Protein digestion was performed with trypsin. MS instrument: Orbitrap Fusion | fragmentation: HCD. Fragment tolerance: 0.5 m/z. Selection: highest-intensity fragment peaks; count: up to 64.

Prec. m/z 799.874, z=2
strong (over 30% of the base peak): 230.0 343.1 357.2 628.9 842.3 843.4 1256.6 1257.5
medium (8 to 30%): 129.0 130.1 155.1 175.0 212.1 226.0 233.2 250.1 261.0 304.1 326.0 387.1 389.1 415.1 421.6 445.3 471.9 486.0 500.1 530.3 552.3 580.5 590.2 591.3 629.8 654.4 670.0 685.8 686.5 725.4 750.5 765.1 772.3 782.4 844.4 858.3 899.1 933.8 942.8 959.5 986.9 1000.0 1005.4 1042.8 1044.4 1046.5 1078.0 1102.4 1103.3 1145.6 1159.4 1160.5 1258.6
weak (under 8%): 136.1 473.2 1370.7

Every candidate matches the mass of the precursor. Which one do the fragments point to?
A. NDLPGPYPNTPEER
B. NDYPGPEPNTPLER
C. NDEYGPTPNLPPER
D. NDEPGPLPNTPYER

A
Matches (b and y ions) = 14 for A, 4 for B, 6 for C and 4 for D.

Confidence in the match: confident
Annotation:
mz,ion
136.1,immonium Y
175.0,y1
212.1,b2-H2O
230.0,b2
304.1,y2
326.0,b3-NH3
343.1,b3
415.1,y3-H2O
421.6,y7²⁺
530.3,y4
580.5,y10²⁺
628.9,y11²⁺
842.3,y7
843.4,y7 iso1
1005.4,y8
1102.4,y9
1103.3,y9 iso1
1159.4,y10
1160.5,y10 iso1
1256.6,y11